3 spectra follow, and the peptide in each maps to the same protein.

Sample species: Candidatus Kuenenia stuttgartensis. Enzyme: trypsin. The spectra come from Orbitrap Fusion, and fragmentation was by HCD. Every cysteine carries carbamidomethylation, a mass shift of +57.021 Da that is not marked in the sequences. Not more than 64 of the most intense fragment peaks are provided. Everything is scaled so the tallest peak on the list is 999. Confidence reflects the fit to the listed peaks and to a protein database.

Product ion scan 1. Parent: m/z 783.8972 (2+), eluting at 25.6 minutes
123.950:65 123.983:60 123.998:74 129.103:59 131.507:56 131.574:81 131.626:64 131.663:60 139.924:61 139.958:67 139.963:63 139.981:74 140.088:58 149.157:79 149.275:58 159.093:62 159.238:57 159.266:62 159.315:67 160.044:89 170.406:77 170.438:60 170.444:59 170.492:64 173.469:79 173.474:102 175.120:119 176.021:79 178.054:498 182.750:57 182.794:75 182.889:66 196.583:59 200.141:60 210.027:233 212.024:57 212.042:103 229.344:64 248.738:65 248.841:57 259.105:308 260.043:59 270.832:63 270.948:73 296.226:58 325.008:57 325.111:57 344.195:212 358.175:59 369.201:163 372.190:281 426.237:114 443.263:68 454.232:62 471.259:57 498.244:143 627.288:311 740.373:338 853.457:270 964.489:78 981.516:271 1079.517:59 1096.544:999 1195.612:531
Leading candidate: GSNLVDQLIEEGHR
Match probability: 0.99
Assigned peaks: 175.120 is y1, 259.105 is b3, 344.195 is a4, 369.201 is y3, 372.190 is b4, 443.263 is a5, 454.232 is b5-NH3, 471.259 is b5, 498.244 is y4, 627.288 is y5, 740.373 is y6, 853.457 is y7, 964.489 is y8-NH3, 981.516 is y8, 1079.517 is y9-NH3, 1096.544 is y9, 1195.612 is y10

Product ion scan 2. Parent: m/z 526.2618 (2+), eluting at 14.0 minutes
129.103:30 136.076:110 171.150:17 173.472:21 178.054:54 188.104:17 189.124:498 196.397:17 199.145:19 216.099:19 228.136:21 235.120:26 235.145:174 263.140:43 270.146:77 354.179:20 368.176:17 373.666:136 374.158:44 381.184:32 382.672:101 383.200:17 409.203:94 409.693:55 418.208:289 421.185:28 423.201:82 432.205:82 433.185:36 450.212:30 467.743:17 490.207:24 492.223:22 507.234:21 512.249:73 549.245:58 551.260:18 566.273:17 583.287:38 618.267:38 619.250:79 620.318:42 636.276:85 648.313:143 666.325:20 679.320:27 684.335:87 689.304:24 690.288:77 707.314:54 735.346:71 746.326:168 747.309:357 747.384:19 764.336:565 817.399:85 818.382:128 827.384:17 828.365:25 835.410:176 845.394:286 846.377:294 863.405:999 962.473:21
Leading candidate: QSPHGEAGVVA
Match probability: 0.99
Assigned peaks: 171.150 is int(VV-CO), 188.104 is a2, 189.124 is y2, 199.145 is int(VV), 216.099 is b2, 228.136 is int(AGV), 235.120 is int(PH), 373.666 is b8-H2O²⁺, 374.158 is b8-NH3²⁺, 382.672 is b8²⁺, 421.185 is int(PHGE), 423.201 is b9-H2O²⁺, 432.205 is b9²⁺, 433.185 is b4-NH3, 450.212 is b4, 490.207 is b5-NH3, 492.223 is int(PHGEA), 507.234 is b5, 549.245 is int(PHGEAG), 618.267 is b6-H2O, 619.250 is b6-NH3, 636.276 is b6, 679.320 is a7, 689.304 is b7-H2O, 690.288 is b7-NH3, 707.314 is b7, 746.326 is b8-H2O, 747.309 is b8-NH3, 764.336 is b8, 835.410 is a9, 845.394 is b9-H2O, 846.377 is b9-NH3, 863.405 is b9, 962.473 is b10

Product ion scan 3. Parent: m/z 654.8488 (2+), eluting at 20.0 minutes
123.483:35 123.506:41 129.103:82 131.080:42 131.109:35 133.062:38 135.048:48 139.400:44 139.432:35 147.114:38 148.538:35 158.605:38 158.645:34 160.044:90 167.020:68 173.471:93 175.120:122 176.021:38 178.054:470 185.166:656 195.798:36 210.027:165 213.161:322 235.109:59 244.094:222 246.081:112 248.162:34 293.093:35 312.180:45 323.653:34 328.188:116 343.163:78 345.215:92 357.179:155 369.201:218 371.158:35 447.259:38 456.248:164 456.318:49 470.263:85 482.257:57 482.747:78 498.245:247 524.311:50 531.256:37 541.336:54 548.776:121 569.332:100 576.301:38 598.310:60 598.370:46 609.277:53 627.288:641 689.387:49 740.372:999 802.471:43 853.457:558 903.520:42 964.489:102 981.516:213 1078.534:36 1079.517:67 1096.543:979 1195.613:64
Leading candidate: LVDQLIEEGHR
Match probability: 0.99
Assigned peaks: 175.120 is y1, 185.166 is a2, 213.161 is b2, 244.094 is int(DQ), 312.180 is y2, 328.188 is b3, 343.163 is int(VDQ), 357.179 is int(DQL), 369.201 is y3, 456.248 is b4, 470.263 is int(DQLI), 482.257 is y8-H2O²⁺, 482.747 is y8-NH3²⁺, 498.245 is y4, 541.336 is a5, 548.776 is y9²⁺, 569.332 is b5, 598.310 is y10²⁺, 609.277 is y5-H2O, 627.288 is y5, 740.372 is y6, 853.457 is y7, 964.489 is y8-NH3, 981.516 is y8, 1078.534 is y9-H2O, 1079.517 is y9-NH3, 1096.543 is y9, 1195.613 is y10

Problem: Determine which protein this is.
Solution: Putative UDP-glucose 4-epimerase (RmlB, Q1Q482, Kuenenia stuttgartiensis).

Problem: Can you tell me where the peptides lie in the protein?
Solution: GSNLVDQLIEEGHR (13-26), LVDQLIEEGHR (16-26), QSPHGEAGVVA (177-187).

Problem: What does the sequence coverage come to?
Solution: 8%, that is 25 of 319 residues.